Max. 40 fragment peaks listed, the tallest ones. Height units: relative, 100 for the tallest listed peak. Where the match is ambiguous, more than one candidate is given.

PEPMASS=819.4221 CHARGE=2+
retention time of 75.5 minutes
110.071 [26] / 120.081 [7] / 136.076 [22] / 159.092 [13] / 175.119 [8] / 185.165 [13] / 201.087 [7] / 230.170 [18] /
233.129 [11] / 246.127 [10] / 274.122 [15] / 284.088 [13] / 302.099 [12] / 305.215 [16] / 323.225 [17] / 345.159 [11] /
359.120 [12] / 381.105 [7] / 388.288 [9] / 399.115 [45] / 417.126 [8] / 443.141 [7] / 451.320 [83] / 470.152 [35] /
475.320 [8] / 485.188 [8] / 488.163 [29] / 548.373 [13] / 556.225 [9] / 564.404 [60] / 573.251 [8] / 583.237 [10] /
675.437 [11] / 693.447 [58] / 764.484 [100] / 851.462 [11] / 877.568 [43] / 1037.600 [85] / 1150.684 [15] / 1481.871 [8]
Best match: EGDDAIC(+57.02)LAELK(+304.21) (confidence 99%)
Modifications: carbamidomethylation on C7 and a TMTpro tag on K12
Precursor error: -0.4 ppm
Bonds covered: 9 of 11
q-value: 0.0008
Species: Rattus norvegicus
Observed mass: 1636.830 Da
Order not fixed by the main ion series: E1-D3
Ions assigned:
| m/z | ion |
|---|---|
| 201.087 | int. AE |
| 246.127 | int. IC(+57.02)-CO |
| 274.122 | int. IC(+57.02) |
| 284.088 | b_3-H2O |
| 302.099 | b_3 |
| 305.215 | whole tag |
| 345.159 | int. AIC(+57.02) |
| 359.120 | int. GDDA |
| 399.115 | b_4-H2O |
| 417.126 | b_4 |
| 451.320 | y_1 |
| 470.152 | b_5-H2O |
| 488.163 | b_5 |
| 564.404 | y_2 |
| 583.237 | b_6-H2O |
| 675.437 | y_3-H2O |
| 693.447 | y_3 |
| 764.484 | y_4 |
| 877.568 | y_5 |
| 1037.600 | y_6 |
| 1150.684 | y_7 |

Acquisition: The specimen is from Rattus norvegicus. Recorded for this sample: material: hippocampus; time: young adult (8 weeks old at start); tmt mix: ethanol gavage and water gavage rats; fraction: 10. The proteins underwent trypsin digestion. Data were collected on Q Exactive HF.